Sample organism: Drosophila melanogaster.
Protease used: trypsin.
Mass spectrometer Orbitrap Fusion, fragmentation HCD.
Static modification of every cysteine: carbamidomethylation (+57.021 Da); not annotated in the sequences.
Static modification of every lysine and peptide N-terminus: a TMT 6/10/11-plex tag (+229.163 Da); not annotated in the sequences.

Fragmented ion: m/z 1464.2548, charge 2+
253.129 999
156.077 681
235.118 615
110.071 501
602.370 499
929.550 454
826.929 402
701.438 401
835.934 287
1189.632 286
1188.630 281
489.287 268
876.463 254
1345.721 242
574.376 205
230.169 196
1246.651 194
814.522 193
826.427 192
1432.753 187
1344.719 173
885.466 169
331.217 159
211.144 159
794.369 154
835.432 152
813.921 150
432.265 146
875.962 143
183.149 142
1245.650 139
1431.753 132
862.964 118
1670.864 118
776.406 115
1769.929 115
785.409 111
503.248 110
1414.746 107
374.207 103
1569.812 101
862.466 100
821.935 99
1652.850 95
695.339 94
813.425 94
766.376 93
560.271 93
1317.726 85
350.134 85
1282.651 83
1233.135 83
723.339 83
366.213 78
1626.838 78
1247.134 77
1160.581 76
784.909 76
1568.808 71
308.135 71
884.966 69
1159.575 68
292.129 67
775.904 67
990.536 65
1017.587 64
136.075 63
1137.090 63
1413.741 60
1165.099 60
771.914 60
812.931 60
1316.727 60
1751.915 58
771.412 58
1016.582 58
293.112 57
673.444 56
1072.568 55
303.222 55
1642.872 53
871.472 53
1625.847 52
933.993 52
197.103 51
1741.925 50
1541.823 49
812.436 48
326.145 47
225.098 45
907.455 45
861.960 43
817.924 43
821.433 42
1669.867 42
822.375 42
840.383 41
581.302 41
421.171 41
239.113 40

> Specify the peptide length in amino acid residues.
26 residues.

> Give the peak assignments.
y1 +H (156.077), y2 +P (253.129), y3 +L (366.213), y10 (1159.575), b1 +T (331.217), b2 +T (432.265), b3 +G (489.287), b4 +I (602.370), b5 +V (701.438), b6 +L (814.522), b7 +D (929.550), b8 +S (1016.582), b10 +GD (1188.630), b11 +G (1245.650), b12 +V (1344.719), b13 +S (1431.753), b14 +H (1568.808), b14²⁺ (784.909), b15 +T (1669.867), b15²⁺ (835.432), b16²⁺ +V (884.966), y2-H2O (235.118), b13-H2O (1413.741), b14-H2O²⁺ (775.904), b15-H2O²⁺ (826.427), b16-H2O²⁺ (875.962), a1 (303.222), a4 (574.376), a5 (673.444), a12 (1316.727), internal PI-CO (183.149), internal SH-CO (197.103), internal PI (211.144), internal SH (225.098), internal HT (239.113), internal GYA (292.129), internal YE (293.112), internal SHT-H2O (308.135), internal SHT (326.145), internal YEG (350.134), internal PIY (374.207), internal EGYA (421.171), internal PIYE (503.248), internal PIYEG (560.271), imm H (110.071), imm Y (136.075), cleaved tag (230.169), b14-H2O²⁺ isotope (776.406), b14²⁺ isotope (785.409), b15²⁺ isotope (835.934), b16-H2O²⁺ isotope (876.463), b8 isotope (1017.587), y10 isotope (1160.581), b10 isotope (1189.632), b11 isotope (1246.651), a12 isotope (1317.726), b12 isotope (1345.721), b13 isotope (1432.753), b14 isotope (1569.812)

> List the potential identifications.
TTGIVLDSGDGVSHTVPIYEGYALPH
Probability: 0.99